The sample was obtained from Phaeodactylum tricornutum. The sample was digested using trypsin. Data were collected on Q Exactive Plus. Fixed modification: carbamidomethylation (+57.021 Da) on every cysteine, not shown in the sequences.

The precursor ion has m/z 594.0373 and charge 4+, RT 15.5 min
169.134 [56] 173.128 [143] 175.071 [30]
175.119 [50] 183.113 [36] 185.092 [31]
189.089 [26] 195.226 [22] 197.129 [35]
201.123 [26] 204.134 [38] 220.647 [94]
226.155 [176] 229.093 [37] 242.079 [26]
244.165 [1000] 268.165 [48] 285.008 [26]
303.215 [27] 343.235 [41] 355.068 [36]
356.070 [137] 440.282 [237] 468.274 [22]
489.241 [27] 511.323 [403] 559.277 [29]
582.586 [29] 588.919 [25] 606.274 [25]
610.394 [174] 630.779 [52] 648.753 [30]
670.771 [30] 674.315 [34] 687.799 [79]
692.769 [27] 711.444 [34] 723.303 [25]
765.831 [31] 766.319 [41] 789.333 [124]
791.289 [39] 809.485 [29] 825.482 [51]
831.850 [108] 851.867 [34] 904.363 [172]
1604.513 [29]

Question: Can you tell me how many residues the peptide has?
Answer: It has 22 residues.

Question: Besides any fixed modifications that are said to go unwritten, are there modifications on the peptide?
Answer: No, none.

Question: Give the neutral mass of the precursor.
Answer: Take the m/z, subtract 1.00728, multiply what remains by 4, and you get 2372.120 Da.

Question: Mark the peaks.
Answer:
int PV-28: 169.13
a2: 173.13
int SS: 175.07
b2-18: 183.11
int PV: 197.13
b2: 201.12
y4^2+: 220.65
y2-18: 226.16
int NN: 229.09
y2: 244.17
int VAP: 268.17
y3: 343.24
y4: 440.28
y5: 511.32
b5: 559.28
y6: 610.39
b11^2+: 630.78
b6: 674.32
b12^2+: 687.80
y7: 711.44
b14-18^2+: 765.83
b14-17^2+: 766.32
b7: 789.33
y8: 825.48
b15^2+: 831.85
b8: 904.36

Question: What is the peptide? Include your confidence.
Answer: LSSRDDDDKNNNSSNTVAPVPK
Estimated confidence: firm, 99%

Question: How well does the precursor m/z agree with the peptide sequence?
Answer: Taking 594.0374 as the calculated m/z, the error equals -0.1 ppm.

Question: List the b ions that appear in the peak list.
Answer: b2, b5, b6, b7, b8, b11, b12 and b15.